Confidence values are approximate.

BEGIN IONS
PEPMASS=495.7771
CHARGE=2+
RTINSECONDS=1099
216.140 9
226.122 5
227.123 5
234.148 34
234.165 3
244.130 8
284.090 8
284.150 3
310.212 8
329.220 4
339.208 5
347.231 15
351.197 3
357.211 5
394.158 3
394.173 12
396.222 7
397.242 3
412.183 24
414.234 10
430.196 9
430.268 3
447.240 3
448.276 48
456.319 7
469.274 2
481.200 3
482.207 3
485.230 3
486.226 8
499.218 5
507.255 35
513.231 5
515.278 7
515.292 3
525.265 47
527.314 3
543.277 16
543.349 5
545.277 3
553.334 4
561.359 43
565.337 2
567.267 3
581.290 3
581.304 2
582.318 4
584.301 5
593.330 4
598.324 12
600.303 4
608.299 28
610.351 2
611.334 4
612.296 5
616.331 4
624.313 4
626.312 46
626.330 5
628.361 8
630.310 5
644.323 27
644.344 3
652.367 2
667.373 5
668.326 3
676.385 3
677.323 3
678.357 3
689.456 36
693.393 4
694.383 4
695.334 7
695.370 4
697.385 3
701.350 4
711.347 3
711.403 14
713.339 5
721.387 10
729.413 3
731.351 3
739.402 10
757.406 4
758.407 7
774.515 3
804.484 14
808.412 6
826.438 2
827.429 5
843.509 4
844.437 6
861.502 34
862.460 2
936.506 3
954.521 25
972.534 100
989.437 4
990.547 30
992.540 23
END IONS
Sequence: EGDKLTLSK
Est. probability: 99%
Modified residues: none
Molecular formula: C42H75N11O16
Calculated monoisotopic mass: 989.5393 Da
Precursor error: +0.3 ppm
Matched intensity: 49%
Order taken from the database: none
Ions assigned:
| m/z | ion |
|---|---|
| 234.15 | y2 |
| 347.23 | y3 |
| 448.28 | y4 |
| 561.36 | y5 |
| 689.46 | y6 |
| 804.48 | y7 |
| 861.50 | y8 |
| 430.20 | b4 |
| 543.28 | b5 |
| 644.32 | b6 |
| 757.41 | b7 |
| 844.44 | b8 |
| 329.22 | y3-H2O |
| 430.27 | y4-H2O |
| 543.35 | y5-H2O |
| 284.09 | b3-H2O |
| 412.18 | b4-H2O |
| 525.27 | b5-H2O |
| 626.31 | b6-H2O |
| 739.40 | b7-H2O |
| 826.44 | b8-H2O |
| 616.33 | a6 |
| 729.41 | a7 |
| 990.55 | precursor |
| 244.13 | int DK |
| 357.21 | int DKL |
| 414.23 | int GDKL |
| 456.32 | int KLTL |

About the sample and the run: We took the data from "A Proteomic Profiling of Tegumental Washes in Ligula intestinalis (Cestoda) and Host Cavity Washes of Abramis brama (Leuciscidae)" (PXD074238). Peptides were generated by digestion with trypsin. MS/MS acquired on timsTOF Pro.